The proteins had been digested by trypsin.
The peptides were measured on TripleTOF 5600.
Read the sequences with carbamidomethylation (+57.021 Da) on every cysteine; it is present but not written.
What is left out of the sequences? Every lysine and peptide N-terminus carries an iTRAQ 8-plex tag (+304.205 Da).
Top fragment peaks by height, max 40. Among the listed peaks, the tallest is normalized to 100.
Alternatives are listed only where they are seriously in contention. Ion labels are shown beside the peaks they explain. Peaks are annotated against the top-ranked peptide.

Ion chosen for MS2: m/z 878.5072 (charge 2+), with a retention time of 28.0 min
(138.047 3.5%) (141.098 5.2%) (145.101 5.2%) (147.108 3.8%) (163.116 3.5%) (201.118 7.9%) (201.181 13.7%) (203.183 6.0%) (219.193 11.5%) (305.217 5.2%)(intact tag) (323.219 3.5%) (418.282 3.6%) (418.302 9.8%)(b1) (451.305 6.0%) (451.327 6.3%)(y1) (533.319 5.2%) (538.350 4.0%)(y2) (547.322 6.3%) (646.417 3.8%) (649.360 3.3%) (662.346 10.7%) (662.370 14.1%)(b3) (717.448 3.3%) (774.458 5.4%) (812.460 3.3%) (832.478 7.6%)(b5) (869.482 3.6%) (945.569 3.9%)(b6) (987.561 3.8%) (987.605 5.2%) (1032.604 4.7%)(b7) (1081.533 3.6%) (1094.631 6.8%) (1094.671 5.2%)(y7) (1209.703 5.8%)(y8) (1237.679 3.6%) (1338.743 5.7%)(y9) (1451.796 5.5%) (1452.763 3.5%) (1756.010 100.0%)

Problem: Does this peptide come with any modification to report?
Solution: Yes, it bears deamidation on N3.

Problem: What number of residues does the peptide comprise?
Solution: 10 residues in total.

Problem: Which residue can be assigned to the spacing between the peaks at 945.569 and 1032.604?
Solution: Observed 87.035, residue mass 87.032, matched to serine (S).

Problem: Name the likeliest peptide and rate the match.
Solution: LEN[Deamidated]AVLSWSK
Match probability: 99%

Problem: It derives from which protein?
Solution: Sucrose-phosphate synthase (Ahy_A01g001265, A0A445EMT6), residues 734 to 743; the same sequence is also encoded elsewhere (other genes: 1).

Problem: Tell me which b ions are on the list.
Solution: b1, b3, b5, b6 and b7.

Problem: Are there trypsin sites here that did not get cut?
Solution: The peptide contains none.

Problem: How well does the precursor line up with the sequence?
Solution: The deviation from the calculated m/z of 878.5087 is -1.7 ppm.